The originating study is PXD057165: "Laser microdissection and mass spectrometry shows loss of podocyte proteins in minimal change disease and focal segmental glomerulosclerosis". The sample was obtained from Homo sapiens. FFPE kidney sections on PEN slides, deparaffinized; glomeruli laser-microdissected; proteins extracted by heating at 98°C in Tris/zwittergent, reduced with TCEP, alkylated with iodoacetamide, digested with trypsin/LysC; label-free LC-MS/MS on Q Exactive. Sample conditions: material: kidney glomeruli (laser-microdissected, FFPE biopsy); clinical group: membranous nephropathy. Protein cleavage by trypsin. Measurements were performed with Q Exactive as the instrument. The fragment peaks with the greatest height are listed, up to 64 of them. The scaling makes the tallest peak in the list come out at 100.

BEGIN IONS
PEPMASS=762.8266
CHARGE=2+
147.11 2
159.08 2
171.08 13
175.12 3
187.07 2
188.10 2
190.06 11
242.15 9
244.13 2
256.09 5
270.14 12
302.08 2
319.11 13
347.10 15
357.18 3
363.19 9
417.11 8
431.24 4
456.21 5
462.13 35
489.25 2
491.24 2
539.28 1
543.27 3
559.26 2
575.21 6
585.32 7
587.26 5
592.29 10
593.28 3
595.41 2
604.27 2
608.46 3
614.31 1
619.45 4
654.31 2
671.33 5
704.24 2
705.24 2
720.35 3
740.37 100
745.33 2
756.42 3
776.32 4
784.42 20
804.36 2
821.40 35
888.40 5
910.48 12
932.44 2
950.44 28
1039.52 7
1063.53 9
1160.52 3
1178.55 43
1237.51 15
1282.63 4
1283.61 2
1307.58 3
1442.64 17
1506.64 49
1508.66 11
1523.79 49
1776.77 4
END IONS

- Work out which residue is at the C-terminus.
  It is lysine (K).

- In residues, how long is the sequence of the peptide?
  Residue count: 12.

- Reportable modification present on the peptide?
  Yes, it bears carbamidomethylation on the N-terminus and carbamidomethylation on C1.

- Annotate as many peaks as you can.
  147.11 [y1 +K], 363.19 [y3 +SE], 491.24 [y4 +Q], 592.29 [y5 +T], 720.35 [y6 +Q], 821.40 [y7 +T], 950.44 [y8 +E], 1063.53 [y9 +L], 1178.55 [y10 +D], 1307.58 [y11 +E], 347.10 [b2 +(+57.02)-C(+57.02)E], 462.13 [b3 +D], 575.21 [b4 +L], 190.06 [a1], 319.11 [a2]

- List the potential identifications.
  (+57.02)-C(+57.02)EDLETQTQSEK
How sure: good
Also possible: none

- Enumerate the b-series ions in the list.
  b2, b3 and b4.

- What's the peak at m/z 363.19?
  m/z 363.19 represents y3, namely the last 3 residues (SEK), charge 1+.